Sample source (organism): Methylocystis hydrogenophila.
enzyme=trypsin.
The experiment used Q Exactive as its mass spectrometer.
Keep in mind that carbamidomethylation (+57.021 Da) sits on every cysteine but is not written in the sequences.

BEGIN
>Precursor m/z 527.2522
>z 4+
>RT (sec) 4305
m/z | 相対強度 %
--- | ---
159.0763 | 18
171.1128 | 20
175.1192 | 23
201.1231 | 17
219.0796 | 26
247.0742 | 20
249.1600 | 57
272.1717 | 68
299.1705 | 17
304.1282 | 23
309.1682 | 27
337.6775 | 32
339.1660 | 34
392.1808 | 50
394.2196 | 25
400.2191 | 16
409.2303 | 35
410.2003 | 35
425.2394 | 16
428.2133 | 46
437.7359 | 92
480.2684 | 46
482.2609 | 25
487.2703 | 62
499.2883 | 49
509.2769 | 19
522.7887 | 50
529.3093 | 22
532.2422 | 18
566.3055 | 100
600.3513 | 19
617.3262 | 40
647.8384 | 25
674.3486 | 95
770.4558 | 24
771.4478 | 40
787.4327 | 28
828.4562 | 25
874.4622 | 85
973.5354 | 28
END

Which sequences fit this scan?
YIDMMSAYSAVSLGHAHPR
Match confidence: 0.99

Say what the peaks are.
y11++ at 566.3055, y6 at 674.3486, y8++ at 437.7359, y8 at 874.4622, y2 at 272.1717, y9++ at 487.2703, a2 at 249.1600, b3 at 392.1808, y10++ at 522.7887, y4 at 480.2684, y5 at 617.3262, y3 at 409.2303, y6++ at 337.6775, y9 at 973.5354, y7 at 787.4327, y5++ at 309.1682, internal MS at 219.0796, y7++ at 394.2196, y12++ at 647.8384, y1 at 175.1192, internal AV at 171.1128, internal DM at 247.0742, internal SA at 159.0763, internal SL at 201.1231

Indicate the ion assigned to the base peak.
The m/z 566.3055 peak is y11++, meaning the last 11 residues (SAVSLGHAHPR), charge 2+.

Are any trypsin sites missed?
No site was missed.

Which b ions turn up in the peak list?
b3.